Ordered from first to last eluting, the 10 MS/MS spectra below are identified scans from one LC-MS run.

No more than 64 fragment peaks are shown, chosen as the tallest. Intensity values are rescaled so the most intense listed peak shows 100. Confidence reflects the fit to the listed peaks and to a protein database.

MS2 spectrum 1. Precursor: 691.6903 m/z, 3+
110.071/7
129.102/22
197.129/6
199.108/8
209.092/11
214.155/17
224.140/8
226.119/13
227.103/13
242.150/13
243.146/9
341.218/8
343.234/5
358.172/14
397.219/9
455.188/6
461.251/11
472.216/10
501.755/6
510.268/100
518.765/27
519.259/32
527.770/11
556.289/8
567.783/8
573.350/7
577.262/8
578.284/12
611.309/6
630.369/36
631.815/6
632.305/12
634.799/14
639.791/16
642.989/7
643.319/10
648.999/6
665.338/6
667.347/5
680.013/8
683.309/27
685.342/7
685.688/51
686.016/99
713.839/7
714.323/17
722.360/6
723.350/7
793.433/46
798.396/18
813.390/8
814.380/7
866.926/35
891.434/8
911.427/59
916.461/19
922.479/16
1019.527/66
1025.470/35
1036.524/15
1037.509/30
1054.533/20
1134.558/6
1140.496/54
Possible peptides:
1. QLVHFDKADPEYGNGVRK	99%
Molecular formula: C92H141N27O28; Monoisotopic mass: 2072.0439 Da; Explained intensity: 70%; Source protein: catalase (Celly_3031, F0RDA6)
Assignments: 110.071: imm(H), 129.102: y(1)-H2O, 199.108: int(PE-CO), 209.092: int(PE-H2O), 214.155: a(2), 224.140: b(2)-H2O, 227.103: int(PE), 242.150: b(2), 341.218: b(3), 397.219: y(7)^2, 461.251: b(4)-NH3, 501.755: y(9)-NH3^2, 510.268: y(9)^2, 518.765: b(9)-H2O^2, 519.259: b(9)-NH3^2, 527.770: b(9)^2, 567.783: y(10)^2, 573.350: y(5), 578.284: y(15)^3, 611.309: y(16)^3, 630.369: y(6), 631.815: b(11)-H2O^2, 632.305: b(11)-NH3^2, 648.999: y(17)^3, 667.347: y(12)^2, 685.688: p-H2O^3, 686.016: p-NH3^3, 713.839: b(12)-NH3^2, 723.350: b(6)-NH3, 793.433: y(7), 798.396: y(14)^2, 866.926: y(15)^2, 916.461: y(16)^2, 922.479: y(8), 1019.527: y(9), 1036.524: b(9)-H2O, 1037.509: b(9)-NH3, 1054.533: b(9), 1134.558: y(10)
Likely interfering peptide: NKDNPEEFYAR, 2+, precursor 691.82. Ions: 243.146: b(2), 358.172: b(3), 472.216: b(4), 556.289: y(4), 911.427: y(7), 1025.470: y(8), 1140.496: y(9)

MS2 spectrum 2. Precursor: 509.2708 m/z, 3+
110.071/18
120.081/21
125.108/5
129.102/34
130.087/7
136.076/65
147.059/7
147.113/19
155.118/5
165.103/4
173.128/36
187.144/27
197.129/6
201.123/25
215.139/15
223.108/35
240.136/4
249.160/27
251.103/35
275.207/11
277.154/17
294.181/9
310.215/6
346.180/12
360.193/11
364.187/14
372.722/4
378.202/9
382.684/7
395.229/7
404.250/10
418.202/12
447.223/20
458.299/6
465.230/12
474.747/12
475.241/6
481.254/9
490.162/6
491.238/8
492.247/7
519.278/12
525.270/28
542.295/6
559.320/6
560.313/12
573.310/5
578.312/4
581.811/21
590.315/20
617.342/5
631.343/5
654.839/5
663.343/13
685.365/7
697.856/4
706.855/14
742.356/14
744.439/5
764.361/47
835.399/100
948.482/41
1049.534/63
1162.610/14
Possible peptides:
1. LSYLTIAC[+71.0371]ADEKK	90%
Source protein: Glycerol-3-phosphate dehydrogenase (Celly_1103, F0RFI4)
Assignments: 129.102: y(1)-H2O, 130.087: y(1)-NH3, 136.076: imm(Y), 147.113: y(1), 173.128: a(2), 187.144: int(LT-CO), 197.129: int(LT-H2O), 201.123: b(2), 215.139: int(LT), 223.108: int(SY-CO), 249.160: int(YL-CO), 251.103: int(SY), 275.207: y(2), 277.154: int(YL), 346.180: b(3)-H2O, 360.193: int(YLT-H2O), 364.187: b(3), 378.202: int(YLT), 382.684: y(6)^2, 404.250: y(3), 418.202: y(7)^2, 474.747: y(8)^2, 490.162: int(C[+71.0371]ADE), 519.278: y(4), 525.270: y(9)^2, 560.313: b(5)-H2O, 581.811: y(10)^2, 590.315: y(5), 663.343: y(11)^2, 697.856: y(12)-H2O^2, 706.855: y(12)^2, 764.361: y(6), 835.399: y(7), 948.482: y(8), 1049.534: y(9), 1162.610: y(10)

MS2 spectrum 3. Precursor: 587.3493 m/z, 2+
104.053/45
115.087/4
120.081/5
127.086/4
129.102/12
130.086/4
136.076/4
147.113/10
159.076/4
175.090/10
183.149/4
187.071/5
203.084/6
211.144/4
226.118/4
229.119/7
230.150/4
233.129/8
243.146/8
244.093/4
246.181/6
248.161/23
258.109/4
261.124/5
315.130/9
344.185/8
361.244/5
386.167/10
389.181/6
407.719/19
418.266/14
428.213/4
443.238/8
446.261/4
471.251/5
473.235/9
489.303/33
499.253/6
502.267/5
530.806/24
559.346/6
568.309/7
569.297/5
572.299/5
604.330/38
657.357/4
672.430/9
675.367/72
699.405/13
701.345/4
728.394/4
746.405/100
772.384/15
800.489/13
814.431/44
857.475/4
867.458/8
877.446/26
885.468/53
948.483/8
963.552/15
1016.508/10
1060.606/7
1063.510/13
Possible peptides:
1. IPYQIIAEVK	90%
Molecular formula: C56H92N12O15; Monoisotopic mass: 1172.6805 Da; Explained intensity: 15%; Source protein: Isoleucine--tRNA ligase (ileS, F0REU4)
Assignments: 129.102: y(1)-H2O, 130.086: y(1)-NH3, 136.076: imm(Y), 147.113: y(1), 183.149: a(2), 211.144: b(2), 246.181: y(2), 446.261: y(4), 502.267: b(4), 530.806: y(9)^2, 559.346: y(5), 672.430: y(6), 800.489: y(7), 963.552: y(8), 1060.606: y(9)

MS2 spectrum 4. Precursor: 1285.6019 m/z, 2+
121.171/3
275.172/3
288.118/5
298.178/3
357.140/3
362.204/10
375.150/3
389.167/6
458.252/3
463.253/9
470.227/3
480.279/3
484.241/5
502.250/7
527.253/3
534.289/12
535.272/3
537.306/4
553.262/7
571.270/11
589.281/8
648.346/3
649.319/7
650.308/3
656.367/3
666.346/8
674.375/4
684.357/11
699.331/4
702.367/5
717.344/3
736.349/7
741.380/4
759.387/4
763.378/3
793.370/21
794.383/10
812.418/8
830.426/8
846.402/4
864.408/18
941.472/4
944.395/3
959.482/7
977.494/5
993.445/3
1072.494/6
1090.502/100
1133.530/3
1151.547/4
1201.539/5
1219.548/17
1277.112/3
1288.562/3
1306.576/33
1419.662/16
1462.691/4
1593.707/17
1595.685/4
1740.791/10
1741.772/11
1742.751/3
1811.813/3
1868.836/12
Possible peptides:
1. LTTGESIGAFC[+71.0371]LSEPEAGSDATSQK	90%
Source protein: Cyclohex-1-ene-1-carbonyl-CoA dehydrogenase (Celly_2036, F0RDU7)
Assignments: 275.172: y(2), 288.118: int(TGE), 298.178: b(3)-H2O, 362.204: y(3), 375.150: int(TGES), 389.167: int(TTGE), 463.253: y(4), 484.241: b(5)-H2O, 502.250: b(5), 534.289: y(5), 571.270: b(6)-H2O, 589.281: b(6), 649.319: y(6), 674.375: a(7), 684.357: b(7)-H2O, 702.367: b(7), 736.349: y(7), 741.380: b(8)-H2O, 759.387: b(8), 793.370: y(8), 812.418: b(9)-H2O, 830.426: b(9), 846.402: y(9)-H2O, 864.408: y(9), 959.482: b(10)-H2O, 977.494: b(10), 993.445: y(10), 1072.494: y(11)-H2O, 1090.502: y(11), 1133.530: b(11)-H2O, 1151.547: b(11), 1201.539: y(12)-H2O, 1219.548: y(12), 1288.562: y(13)-H2O, 1306.576: y(13), 1419.662: y(14), 1462.691: b(14)-H2O, 1593.707: y(15), 1740.791: y(16), 1811.813: y(17), 1868.836: y(18)

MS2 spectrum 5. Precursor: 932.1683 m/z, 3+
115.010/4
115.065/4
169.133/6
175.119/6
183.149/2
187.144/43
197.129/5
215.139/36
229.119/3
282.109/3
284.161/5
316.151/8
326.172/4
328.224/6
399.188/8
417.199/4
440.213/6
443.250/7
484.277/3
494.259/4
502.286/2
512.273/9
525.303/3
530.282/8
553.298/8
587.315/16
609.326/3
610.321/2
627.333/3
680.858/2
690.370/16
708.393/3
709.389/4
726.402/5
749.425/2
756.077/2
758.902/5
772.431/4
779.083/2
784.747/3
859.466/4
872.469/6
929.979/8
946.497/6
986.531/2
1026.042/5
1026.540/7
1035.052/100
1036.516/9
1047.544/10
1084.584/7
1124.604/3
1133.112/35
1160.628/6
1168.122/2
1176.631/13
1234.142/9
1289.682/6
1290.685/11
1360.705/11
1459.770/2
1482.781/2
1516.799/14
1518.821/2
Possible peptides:
1. TILDSPVPIDNIGVAELTSSGKPTVDR	99%
Molecular formula: C121H204N32O43; Monoisotopic mass: 2793.4760 Da; Explained intensity: 87%; Source protein: Outer membrane insertion C-terminal signal (Celly_1643, F0RAC3)
Assignments: 175.119: y(1), 187.144: a(2), 197.129: b(2)-H2O, 215.139: b(2), 229.119: int(LD), 284.161: int(SPV), 316.151: int(LDS), 326.172: int(PID), 328.224: b(3), 399.188: int(DSPV), 440.213: int(PIDN), 443.250: b(4), 502.286: a(5), 512.273: b(5)-H2O, 530.282: b(5), 553.298: int(PIDNI), 587.315: y(5), 609.326: b(6)-H2O, 610.321: int(PIDNIG), 627.333: b(6), 680.858: y(13)^2, 708.393: b(7)-H2O, 726.402: b(7), 758.902: y(15)^2, 772.431: y(7), 859.466: y(8), 872.469: y(17)^2, 929.979: y(18)^2, 946.497: y(9), 986.531: y(19)^2, 1026.042: y(20)-H2O^2, 1026.540: y(20)-NH3^2, 1035.052: y(20)^2, 1047.544: y(10), 1084.584: y(21)^2, 1124.604: y(22)-NH3^2, 1133.112: y(22)^2, 1160.628: y(11), 1168.122: y(23)-NH3^2, 1176.631: y(23)^2, 1234.142: y(24)^2, 1289.682: y(12), 1290.685: y(25)^2, 1360.705: y(13), 1459.770: y(14), 1516.799: y(15)

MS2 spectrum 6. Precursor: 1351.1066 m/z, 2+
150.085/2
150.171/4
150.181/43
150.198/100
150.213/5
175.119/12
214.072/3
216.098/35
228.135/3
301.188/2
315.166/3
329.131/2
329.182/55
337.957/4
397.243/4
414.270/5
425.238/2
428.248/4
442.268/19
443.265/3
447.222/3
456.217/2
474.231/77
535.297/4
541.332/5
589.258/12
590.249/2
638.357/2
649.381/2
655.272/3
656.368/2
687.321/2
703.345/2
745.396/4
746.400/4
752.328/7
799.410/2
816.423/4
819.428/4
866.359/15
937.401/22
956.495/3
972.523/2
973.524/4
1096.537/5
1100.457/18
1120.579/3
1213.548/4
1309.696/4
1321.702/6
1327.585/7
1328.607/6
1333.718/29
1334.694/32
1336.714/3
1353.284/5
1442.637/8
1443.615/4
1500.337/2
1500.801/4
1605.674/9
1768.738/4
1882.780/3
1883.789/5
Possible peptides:
1. TNLIVDYNYYDNLYANYDPSDR	99%
Molecular formula: C121H169N29O42; Monoisotopic mass: 2700.1980 Da; Explained intensity: 52%; Source protein: TonB-dependent receptor plug (Celly_1082, F0REV6)
Assignments: 175.119: y(1), 216.098: b(2), 228.135: int(NL), 301.188: a(3), 329.182: b(3), 414.270: a(4), 425.238: b(4)-NH3, 442.268: b(4), 456.217: y(4)-H2O, 474.231: y(4), 541.332: b(5), 589.258: y(5), 638.357: b(6)-H2O, 656.368: b(6), 752.328: y(6), 819.428: b(7), 866.359: y(7), 937.401: y(8), 1096.537: b(9), 1100.457: y(9), 1213.548: y(10), 1327.585: y(11), 1442.637: y(12), 1605.674: y(13), 1768.738: y(14), 1882.780: y(15), 1883.789: y(15) isotope

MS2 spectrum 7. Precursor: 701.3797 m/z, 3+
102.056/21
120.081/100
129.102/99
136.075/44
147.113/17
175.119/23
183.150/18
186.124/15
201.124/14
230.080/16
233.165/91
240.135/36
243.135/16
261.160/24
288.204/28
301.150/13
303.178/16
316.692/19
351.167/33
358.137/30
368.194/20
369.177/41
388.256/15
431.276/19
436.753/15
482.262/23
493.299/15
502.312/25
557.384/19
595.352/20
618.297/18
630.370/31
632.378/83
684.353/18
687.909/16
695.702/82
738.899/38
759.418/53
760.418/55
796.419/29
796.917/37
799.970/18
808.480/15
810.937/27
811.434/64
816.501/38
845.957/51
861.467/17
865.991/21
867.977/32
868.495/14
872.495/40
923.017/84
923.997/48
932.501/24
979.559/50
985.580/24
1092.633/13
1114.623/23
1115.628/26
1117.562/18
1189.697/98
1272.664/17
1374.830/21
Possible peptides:
1. (-17.03)-QKELTEYLELLEQAKQR	99%
Molecular formula: C93H152N24O31; Monoisotopic mass: 2101.1055 Da; Explained intensity: 32%; Source protein: Threonine--tRNA ligase (thrS, F0RHF8)
Assignments: 102.056: imm(E), 136.075: imm(Y), 175.119: y(1), 240.135: b(2), 303.178: y(2), 351.167: b(3)-H2O, 369.177: b(3), 431.276: y(3), 436.753: y(7)^2, 482.262: b(4), 493.299: y(8)^2, 502.312: y(4), 630.370: y(5), 695.702: p-NH3^3, 759.418: y(6), 760.418: y(12)^2, 810.937: y(13)^2, 872.495: y(7), 985.580: y(8), 1114.623: y(9), 1115.628: y(9) isotope, 1117.562: b(9)

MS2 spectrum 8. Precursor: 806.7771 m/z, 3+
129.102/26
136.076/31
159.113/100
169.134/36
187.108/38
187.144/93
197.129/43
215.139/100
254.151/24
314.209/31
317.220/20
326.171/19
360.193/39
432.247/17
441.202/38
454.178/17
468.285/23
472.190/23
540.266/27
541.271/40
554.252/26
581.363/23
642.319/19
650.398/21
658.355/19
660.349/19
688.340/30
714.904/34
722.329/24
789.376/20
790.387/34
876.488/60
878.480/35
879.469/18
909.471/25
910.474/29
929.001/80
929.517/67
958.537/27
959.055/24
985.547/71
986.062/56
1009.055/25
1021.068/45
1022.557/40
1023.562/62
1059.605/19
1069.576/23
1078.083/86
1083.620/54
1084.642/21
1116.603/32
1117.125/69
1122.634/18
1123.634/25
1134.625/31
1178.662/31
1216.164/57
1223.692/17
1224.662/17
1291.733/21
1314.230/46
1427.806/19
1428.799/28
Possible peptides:
1. SVNTTFDLLDTKPLQSIIDLGK	90%
Molecular formula: C108H180N26O36; Monoisotopic mass: 2417.3054 Da; Explained intensity: 25%; Source protein: Tetracyclin repressor-like C-terminal domain-containing protein (Celly_3161, F0RE23)
Assignments: 129.102: y(1)-H2O, 159.113: y(3)^2, 187.108: b(2), 317.220: y(3), 432.247: y(4), 876.488: y(16)-NH3^2, 929.001: b(17)-NH3^2, 958.537: y(17)^2, 985.547: b(18)-NH3^2, 1009.055: y(18)^2, 1059.605: y(19)^2, 1083.620: y(10), 1116.603: y(20)^2, 1427.806: y(13)
Likely interfering peptide: TLVATLPVYLNALTGNGVHLVTVNDYLAKR, 4+, precursor 807.20. Ions: 215.139: b(2), 314.209: b(3), 650.398: y(5), 879.469: y(7), 1291.733: y(11), 1428.799: y(12)

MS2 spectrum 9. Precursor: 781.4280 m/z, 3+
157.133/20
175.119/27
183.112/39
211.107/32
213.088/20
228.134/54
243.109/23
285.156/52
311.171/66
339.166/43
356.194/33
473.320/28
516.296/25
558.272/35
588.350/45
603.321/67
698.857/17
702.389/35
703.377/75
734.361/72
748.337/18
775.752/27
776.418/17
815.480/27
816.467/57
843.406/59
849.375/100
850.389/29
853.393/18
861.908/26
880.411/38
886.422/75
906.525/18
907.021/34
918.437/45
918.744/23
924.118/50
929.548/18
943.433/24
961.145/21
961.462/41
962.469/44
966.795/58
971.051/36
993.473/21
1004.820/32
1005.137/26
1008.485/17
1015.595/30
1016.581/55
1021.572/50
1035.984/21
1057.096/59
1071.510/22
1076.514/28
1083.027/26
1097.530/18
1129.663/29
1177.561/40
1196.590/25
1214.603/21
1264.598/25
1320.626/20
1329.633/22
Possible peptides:
1. ETATQDAIREVISLIDNGKLR	90%
Molecular formula: C99H172N30O35; Monoisotopic mass: 2341.2601 Da; Explained intensity: 16%; Source protein: 2,3,4,5-tetrahydropyridine-2,6-dicarboxylate N-succinyltransferase (Celly_0077, F0RFH0)
Assignments: 175.119: y(1), 213.088: b(2)-H2O, 473.320: y(4), 558.272: b(10)^2, 698.857: b(13)-H2O^2, 702.389: y(6), 775.752: p-NH3^3, 815.480: y(7), 906.525: y(16)^2, 907.021: y(16)^2 isotope, 1015.595: y(9), 1097.530: b(10)-H2O, 1196.590: b(11)-H2O, 1214.603: b(11)

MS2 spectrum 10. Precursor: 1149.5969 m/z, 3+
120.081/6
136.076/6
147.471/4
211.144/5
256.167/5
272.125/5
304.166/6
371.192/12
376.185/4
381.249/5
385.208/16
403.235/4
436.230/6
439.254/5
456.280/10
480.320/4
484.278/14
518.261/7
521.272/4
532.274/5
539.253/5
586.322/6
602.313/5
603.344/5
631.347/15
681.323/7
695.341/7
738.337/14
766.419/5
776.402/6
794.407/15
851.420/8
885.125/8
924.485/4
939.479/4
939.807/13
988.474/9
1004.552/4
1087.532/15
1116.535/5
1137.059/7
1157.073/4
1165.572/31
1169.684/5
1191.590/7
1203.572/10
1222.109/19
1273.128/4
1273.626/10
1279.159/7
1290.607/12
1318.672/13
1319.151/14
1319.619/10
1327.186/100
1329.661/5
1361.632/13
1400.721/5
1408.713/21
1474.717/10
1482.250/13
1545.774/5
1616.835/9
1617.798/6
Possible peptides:
1. LDVGVFYPILGVSNNEIAALASSQHLC[+71.0371]QGFGR	90%
Source protein: LmbE family protein (Celly_3156, F0RE18)
Assignments: 120.081: imm(F), 136.076: imm(Y), 211.144: int(PI), 256.167: int(VGV), 272.125: int(DVG), 304.166: int(GVF), 371.192: int(DVGV), 381.249: int(PILG), 385.208: b(4), 403.235: int(VGVF), 436.230: y(4), 456.280: a(5), 480.320: int(PILGV), 484.278: b(5), 631.347: b(6), 681.323: y(12)^2, 738.337: y(6), 766.419: a(7), 776.402: b(7)-H2O, 794.407: b(7), 851.420: y(7), 988.474: y(8), 1004.552: b(9), 1087.532: y(20)^2, 1116.535: y(9), 1137.059: y(21)^2, 1165.572: y(22)^2, 1203.572: y(10), 1222.109: y(23)^2, 1290.607: y(11), 1318.672: y(25)-NH3^2, 1327.186: y(25)^2, 1361.632: y(12), 1408.713: y(26)^2, 1474.717: y(13), 1482.250: y(27)^2, 1545.774: y(14)

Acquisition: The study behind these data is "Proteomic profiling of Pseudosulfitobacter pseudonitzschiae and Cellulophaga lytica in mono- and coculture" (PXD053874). Species listed for the study: Cellulophaga lytica and Pseudosulfitobacter pseudonitzschiae. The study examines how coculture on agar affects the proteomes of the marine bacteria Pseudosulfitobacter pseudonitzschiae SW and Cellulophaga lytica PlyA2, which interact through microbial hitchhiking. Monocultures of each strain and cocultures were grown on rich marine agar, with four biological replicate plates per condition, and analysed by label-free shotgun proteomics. Experimental condition: material: cells from agar colonies; medium: RMAR agar (1.2% agar). Protein cleavage by trypsin. Data were collected with HCD fragmentation on Orbitrap Exploris 480.